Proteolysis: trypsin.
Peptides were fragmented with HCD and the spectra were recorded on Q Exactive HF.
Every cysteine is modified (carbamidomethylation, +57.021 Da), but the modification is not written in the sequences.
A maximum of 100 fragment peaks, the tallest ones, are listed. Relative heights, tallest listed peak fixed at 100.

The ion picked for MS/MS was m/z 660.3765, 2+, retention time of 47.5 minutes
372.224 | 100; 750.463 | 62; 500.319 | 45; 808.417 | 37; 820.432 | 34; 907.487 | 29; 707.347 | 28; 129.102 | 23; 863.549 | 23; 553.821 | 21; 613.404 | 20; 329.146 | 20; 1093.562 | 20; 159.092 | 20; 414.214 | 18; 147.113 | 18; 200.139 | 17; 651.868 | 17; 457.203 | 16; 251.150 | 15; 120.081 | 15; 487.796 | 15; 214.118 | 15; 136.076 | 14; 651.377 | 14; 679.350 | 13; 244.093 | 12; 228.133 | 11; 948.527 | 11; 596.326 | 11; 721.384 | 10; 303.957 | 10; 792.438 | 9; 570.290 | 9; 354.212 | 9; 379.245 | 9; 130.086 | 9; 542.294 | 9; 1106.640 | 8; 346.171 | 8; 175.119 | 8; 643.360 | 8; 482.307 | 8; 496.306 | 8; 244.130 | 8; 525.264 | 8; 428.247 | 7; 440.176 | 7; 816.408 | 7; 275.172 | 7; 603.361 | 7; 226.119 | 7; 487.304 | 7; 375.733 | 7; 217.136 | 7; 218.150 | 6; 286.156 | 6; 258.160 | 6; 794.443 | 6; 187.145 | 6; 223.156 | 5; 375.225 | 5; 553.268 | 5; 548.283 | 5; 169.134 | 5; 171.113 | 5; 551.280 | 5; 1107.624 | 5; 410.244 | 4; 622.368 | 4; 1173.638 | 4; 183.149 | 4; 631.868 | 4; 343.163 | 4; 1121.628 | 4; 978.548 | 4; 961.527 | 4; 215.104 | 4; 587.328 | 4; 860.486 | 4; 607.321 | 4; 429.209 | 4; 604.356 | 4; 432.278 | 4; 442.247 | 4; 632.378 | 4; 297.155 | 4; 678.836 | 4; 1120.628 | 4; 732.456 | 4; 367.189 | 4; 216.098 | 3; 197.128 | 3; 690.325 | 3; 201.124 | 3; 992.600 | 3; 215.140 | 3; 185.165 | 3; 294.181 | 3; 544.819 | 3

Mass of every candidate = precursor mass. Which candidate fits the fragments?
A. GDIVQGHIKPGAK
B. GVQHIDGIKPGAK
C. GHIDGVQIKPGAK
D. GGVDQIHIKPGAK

Answer: D

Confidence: near certain
Peak assignments: 147.11 = y1, 218.15 = y2, 275.17 = y3, 372.22 = y4, 500.32 = y5, 613.40 = y6, 750.46 = y7, 375.73 = y7 2+, 863.55 = y8, 432.28 = y8 2+, 496.31 = y9 2+, 1106.64 = y10, 553.82 = y10 2+, 603.36 = y11 2+, 631.87 = y12 2+, 214.12 = b3, 329.15 = b4, 457.20 = b5, 570.29 = b6, 707.35 = b7, 820.43 = b8, 948.53 = b9, 1173.64 = b12, 587.33 = b12 2+, 129.10 = y1-H2O, 130.09 = y1-NH3, 200.14 = y2-H2O, 201.12 = y2-NH3, 354.21 = y4-H2O, 487.80 = y9-NH3 2+, 544.82 = y10-H2O 2+, 440.18 = b5-NH3, 553.27 = b6-NH3, 690.33 = b7-NH3, 429.21 = a5, 542.29 = a6, 679.35 = a7, 792.44 = a8, 651.38 = precursor-H2O 2+, 651.87 = precursor-NH3 2+, 215.10 = internal-VD, 216.10 = internal-DQ-CO, 223.16 = internal-IH-CO, 226.12 = internal-PGA, 244.09 = internal-DQ, 251.15 = internal-IH, 343.16 = internal-VDQ, 379.25 = internal-HIK